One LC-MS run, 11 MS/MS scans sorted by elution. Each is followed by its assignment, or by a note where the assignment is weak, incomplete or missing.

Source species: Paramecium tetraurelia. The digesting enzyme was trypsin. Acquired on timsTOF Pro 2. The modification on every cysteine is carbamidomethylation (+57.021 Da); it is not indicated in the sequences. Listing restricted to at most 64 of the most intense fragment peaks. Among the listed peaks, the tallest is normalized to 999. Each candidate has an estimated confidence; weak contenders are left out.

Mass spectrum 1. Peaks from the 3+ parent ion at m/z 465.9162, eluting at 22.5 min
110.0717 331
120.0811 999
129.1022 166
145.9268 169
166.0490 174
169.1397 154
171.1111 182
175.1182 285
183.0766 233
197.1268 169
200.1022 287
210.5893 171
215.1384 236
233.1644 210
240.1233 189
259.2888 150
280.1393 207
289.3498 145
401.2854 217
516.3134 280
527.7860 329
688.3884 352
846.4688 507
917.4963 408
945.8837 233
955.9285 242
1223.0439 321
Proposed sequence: AQAAHASATADLIR (prob. 0.99)
Fragment ions:
110.0717  immonium H
175.1182  y1
183.0766  b2-NH3
200.1022  b2
240.1233  b5 2+
280.1393  internal AAH
401.2854  y3
516.3134  y4
527.7860  y10 2+
688.3884  y6
846.4688  y8
917.4963  y9

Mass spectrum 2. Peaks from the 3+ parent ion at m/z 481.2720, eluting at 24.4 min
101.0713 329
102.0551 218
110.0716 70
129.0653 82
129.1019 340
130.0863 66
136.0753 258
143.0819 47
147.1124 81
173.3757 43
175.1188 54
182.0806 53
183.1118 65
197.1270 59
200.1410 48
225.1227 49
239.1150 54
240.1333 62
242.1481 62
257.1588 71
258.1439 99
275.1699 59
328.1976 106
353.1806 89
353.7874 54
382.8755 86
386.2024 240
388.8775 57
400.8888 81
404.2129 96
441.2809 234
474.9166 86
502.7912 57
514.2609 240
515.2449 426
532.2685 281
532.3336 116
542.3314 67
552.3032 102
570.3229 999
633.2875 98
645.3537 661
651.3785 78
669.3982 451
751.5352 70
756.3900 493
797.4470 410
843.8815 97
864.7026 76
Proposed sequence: KAQLEVQIQEQK (prob. 0.99)
Fragment ions:
101.0713  immonium Q
102.0551  immonium E
129.1019  y1-H2O
130.0863  y1-NH3
147.1124  y1
183.1118  b2-NH3
200.1410  b2
242.1481  internal QL
257.1588  y2-H2O
258.1439  y2-NH3
275.1699  y2
328.1976  b3
386.2024  y3-H2O
404.2129  y3
441.2809  b4
514.2609  y4-H2O
515.2449  y4-NH3
532.2685  y4
542.3314  a5
570.3229  b5
645.3537  y5
651.3785  b6-H2O
669.3982  b6
756.3900  y6-NH3
797.4470  b7

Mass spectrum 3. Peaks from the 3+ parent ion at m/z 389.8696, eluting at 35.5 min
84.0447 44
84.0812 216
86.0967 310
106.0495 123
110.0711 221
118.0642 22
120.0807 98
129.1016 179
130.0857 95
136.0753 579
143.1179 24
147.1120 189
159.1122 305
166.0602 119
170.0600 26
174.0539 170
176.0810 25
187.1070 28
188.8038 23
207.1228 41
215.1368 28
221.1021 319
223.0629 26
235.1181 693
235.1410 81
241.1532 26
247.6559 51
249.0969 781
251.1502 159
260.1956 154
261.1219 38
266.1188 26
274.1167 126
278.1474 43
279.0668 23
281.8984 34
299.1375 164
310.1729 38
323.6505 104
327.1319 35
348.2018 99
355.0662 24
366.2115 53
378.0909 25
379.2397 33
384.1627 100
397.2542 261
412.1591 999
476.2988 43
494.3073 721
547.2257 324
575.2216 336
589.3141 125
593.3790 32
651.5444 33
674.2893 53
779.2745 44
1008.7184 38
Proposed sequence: [Gln->pyro-Glu]-QHYYVPHLK (prob. 0.99)
Fragment ions:
84.0447  a1
84.0812  immonium K-NH3
86.0967  immonium L/I
110.0711  immonium H
129.1016  y1-H2O
130.0857  y1-NH3
136.0753  immonium Y
147.1120  y1
207.1228  internal PH-CO
221.1021  a2
235.1181  internal PH
247.6559  y4 2+
249.0969  b2
251.1502  internal HL
260.1956  y2
299.1375  internal YY-CO
327.1319  internal YY
348.2018  internal PHL
384.1627  a3
397.2542  y3
412.1591  b3
476.2988  y4-H2O
494.3073  y4
547.2257  a4
575.2216  b4
593.3790  y5
674.2893  b5

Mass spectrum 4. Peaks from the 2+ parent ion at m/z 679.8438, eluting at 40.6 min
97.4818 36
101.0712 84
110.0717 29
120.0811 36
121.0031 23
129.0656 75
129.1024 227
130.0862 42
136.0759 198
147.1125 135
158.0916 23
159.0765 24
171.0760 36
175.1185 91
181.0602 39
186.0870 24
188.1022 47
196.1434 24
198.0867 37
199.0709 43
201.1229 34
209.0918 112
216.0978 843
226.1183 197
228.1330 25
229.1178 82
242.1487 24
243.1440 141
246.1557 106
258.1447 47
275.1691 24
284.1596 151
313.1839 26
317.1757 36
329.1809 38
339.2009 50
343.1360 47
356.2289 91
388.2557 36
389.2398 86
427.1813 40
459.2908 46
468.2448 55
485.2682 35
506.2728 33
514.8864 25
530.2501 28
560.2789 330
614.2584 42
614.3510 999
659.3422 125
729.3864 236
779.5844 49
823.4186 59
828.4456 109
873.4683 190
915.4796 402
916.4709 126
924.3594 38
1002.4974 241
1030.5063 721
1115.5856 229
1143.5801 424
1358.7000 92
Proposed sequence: TNLDSVDPQLEK (prob. 0.99)
Fragment ions:
101.0712  immonium Q
129.1024  y1-H2O
130.0862  y1-NH3
147.1125  y1
188.1022  a2
198.0867  b2-H2O
199.0709  b2-NH3
201.1229  internal LD-CO
216.0978  b2
226.1183  internal PQ
228.1330  internal NL
229.1178  internal LD
242.1487  internal QL
258.1447  y2-H2O
329.1809  b3
339.2009  internal PQL
389.2398  y3
427.1813  b4-NH3
468.2448  internal PQLE
614.3510  y5
828.4456  y7
915.4796  y8
1030.5063  y9
1143.5801  y10
Looks chimeric with: NKLEGLEDALQK [z=2] - b2 243.1440, y2 275.1691, b3 356.2289, y3 388.2557, y4 459.2908, b4 485.2682, y8 873.4683

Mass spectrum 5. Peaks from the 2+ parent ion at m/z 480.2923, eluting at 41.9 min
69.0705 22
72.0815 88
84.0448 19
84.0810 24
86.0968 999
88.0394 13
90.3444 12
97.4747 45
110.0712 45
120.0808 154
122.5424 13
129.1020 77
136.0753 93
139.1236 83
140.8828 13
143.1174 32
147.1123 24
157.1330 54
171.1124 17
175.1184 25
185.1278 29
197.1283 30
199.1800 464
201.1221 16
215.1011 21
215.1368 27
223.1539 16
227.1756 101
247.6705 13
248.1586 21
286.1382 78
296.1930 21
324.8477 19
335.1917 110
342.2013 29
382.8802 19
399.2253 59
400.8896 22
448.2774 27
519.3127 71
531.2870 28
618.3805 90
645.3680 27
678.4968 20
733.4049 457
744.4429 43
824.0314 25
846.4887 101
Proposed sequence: IIDVALSTK (prob. 0.99)
Fragment ions:
72.0815  immonium V
84.0810  immonium K-NH3
86.0968  immonium L/I
88.0394  immonium D
129.1020  y1-H2O
143.1174  internal VA-CO
147.1123  y1
157.1330  internal AL-CO
171.1124  internal VA
185.1278  internal AL
199.1800  a2
201.1221  internal LS
215.1011  internal DV
227.1756  b2
248.1586  y2
286.1382  internal DVA
335.1917  y3
342.2013  b3
399.2253  internal IDVA
448.2774  y4
519.3127  y5
618.3805  y6
733.4049  y7
846.4887  y8

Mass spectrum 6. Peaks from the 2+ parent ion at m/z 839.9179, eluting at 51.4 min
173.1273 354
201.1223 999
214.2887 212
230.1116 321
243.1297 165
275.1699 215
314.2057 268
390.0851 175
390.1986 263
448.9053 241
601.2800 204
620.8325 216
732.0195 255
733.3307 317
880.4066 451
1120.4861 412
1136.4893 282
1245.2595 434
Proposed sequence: SIITQQQFDDIDQK (prob. 0.90)
Fragment ions:
173.1273  a2
201.1223  b2
230.1116  internal TQ
275.1699  y2
314.2057  b3
390.1986  y3
601.2800  y5-NH3
733.3307  y6
880.4066  y7

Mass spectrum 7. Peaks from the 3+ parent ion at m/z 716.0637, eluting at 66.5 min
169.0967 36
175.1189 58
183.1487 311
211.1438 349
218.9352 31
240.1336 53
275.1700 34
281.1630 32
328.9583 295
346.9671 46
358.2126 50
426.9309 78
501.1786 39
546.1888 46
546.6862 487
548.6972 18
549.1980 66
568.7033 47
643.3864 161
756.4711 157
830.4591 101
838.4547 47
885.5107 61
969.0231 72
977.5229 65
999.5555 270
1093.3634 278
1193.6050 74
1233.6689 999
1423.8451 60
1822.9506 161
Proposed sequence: IPLFSANGLPHNEIGAQIVR (prob. 0.90)
Fragment ions:
175.1189  y1
183.1487  a2
211.1438  b2
358.2126  internal PLF
643.3864  y6
756.4711  y7
885.5107  y8
977.5229  b19-H2O 2+
999.5555  y9
1233.6689  y11
1822.9506  y17

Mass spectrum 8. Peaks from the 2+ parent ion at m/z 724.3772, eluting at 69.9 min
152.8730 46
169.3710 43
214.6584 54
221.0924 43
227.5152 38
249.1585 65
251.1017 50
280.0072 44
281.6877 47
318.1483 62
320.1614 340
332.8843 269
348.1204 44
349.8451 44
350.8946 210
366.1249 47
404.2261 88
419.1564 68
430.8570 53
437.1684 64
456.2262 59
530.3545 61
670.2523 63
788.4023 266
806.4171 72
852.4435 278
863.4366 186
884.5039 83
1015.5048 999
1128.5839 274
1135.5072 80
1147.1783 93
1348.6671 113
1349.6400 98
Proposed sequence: VGYLYNYDSLLK (prob. 0.90)
Fragment ions:
221.0924  internal GY
320.1614  b3
348.1204  internal YDS-H2O
366.1249  internal YDS
852.4435  y7
1015.5048  y8
1128.5839  y9
1348.6671  y11

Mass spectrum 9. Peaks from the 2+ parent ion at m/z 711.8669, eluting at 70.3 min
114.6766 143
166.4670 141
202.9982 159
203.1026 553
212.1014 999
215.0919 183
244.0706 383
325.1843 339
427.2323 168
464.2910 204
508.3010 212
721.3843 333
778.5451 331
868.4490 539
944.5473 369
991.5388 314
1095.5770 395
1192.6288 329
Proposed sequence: TEPNLFEQGLFK (prob. 0.90)
Fragment ions:
203.1026  a2
325.1843  internal PNL
721.3843  y6
868.4490  y7
1095.5770  y9
1192.6288  y10

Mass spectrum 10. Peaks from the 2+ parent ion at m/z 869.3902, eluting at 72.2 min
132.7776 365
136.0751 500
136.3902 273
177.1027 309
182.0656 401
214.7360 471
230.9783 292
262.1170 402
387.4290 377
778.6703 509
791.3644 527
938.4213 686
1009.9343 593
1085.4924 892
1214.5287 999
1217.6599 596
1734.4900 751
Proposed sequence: GFGYVEFFDNESAQK (prob. 0.90)
Fragment ions:
136.0751  immonium Y
177.1027  a2
262.1170  b3
791.3644  y7
938.4213  y8
1085.4924  y9
1214.5287  y10

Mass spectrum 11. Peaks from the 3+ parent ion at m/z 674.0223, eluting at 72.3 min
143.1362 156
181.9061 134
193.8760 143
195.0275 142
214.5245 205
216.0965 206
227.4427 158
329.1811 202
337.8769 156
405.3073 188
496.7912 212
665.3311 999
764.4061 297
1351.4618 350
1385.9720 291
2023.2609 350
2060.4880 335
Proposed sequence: NTIVVPEM[Oxidation]VGSIVGVYNGR (prob. 0.60)
Fragment ions:
216.0965  b2
329.1811  b3
665.3311  y6
764.4061  y7